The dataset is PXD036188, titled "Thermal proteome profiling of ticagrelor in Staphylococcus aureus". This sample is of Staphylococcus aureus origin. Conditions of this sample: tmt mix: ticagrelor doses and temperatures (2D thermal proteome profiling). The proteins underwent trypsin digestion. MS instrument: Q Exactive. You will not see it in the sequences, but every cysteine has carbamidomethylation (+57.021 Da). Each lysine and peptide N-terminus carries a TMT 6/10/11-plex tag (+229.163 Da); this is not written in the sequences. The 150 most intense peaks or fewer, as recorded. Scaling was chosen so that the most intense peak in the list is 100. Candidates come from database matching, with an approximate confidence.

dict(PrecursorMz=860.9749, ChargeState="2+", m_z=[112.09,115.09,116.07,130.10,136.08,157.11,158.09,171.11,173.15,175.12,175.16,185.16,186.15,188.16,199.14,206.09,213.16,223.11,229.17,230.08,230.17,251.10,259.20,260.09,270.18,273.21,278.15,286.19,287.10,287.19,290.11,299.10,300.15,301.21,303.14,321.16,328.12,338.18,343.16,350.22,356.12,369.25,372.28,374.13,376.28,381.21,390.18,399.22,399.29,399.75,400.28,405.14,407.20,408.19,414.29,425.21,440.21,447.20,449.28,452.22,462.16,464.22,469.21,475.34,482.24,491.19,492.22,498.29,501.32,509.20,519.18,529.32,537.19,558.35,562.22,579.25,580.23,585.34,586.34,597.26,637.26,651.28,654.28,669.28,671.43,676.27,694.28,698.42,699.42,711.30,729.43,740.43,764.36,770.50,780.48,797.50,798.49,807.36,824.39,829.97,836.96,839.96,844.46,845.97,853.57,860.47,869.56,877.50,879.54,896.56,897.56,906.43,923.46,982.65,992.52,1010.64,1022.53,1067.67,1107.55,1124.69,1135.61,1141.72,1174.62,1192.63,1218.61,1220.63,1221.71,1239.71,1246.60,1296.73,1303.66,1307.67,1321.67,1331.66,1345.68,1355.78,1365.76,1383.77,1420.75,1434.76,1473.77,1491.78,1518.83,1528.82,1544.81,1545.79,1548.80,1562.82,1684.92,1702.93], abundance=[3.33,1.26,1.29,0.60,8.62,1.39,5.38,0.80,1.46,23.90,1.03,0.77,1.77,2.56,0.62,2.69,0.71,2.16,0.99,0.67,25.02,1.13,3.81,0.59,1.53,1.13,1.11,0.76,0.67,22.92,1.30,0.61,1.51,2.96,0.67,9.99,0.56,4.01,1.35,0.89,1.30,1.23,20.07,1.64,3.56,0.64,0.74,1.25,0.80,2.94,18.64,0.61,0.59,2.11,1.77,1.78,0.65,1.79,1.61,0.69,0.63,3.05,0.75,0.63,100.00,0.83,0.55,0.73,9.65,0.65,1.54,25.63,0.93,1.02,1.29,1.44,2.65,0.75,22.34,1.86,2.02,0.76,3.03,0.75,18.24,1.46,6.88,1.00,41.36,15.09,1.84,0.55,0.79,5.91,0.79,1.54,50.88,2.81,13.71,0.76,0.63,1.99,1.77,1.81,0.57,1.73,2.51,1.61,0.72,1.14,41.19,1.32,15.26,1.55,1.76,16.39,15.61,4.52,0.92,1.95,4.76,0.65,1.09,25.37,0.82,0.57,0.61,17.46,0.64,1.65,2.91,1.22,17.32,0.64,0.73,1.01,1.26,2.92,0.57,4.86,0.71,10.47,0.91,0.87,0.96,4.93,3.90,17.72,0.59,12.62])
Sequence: GIEGLVVIGGDGSYR (very strong)
Mods: only the fixed ones; Calculated mass: 1719.9358 Da; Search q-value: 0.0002; Species: Staphylococcus aureus; Neutral mass: 1719.935 Da
Fragment annotation:
immonium R-17 112.09
immonium Y 136.08
y1-18 157.11
y1-17 158.09
internal GL 171.11
y1 175.12
internal LV-28 185.16
internal VV 199.14
internal LV 213.16
internal SY-28 223.11
internal GGD 230.08
tag ion 230.17
internal SY 251.10
a1 259.20
internal DGS 260.09
internal GLV 270.18
internal GGDG 287.10
b1 287.19
internal IEG 300.15
y2-17 321.16
y2 338.18
internal IGGD 343.16
internal GLVV 369.25
a2 372.28
internal EGLV 399.22
b2 400.28
y3-18 407.20
y3-17 408.19
y3 425.21
y4-18 464.22
y4 482.24
a3 501.32
b3 529.32
a4 558.35
y5-18 579.25
y5-17 580.23
b4 586.34
y5 597.26
y6-17 637.26
y6 654.28
a5 671.43
y7-17 694.28
b5 699.42
y7 711.30
a6 770.50
b6-18 780.48
b6 798.49
y8-17 807.36
y8 824.39
a7 869.56
b7-18 879.54
b7 897.56
y9-17 906.43
y9 923.46
a8 982.65
b8 1010.64
y10 1022.53
b9 1067.67
b10 1124.69
y11 1135.61
y12-18 1174.62
y12 1192.63
b11-18 1221.71
b11 1239.71
b12 1296.73
y13-18 1303.66
y13 1321.67
b13-18 1365.76
b13 1383.77
y14 1434.76
b14-18 1528.82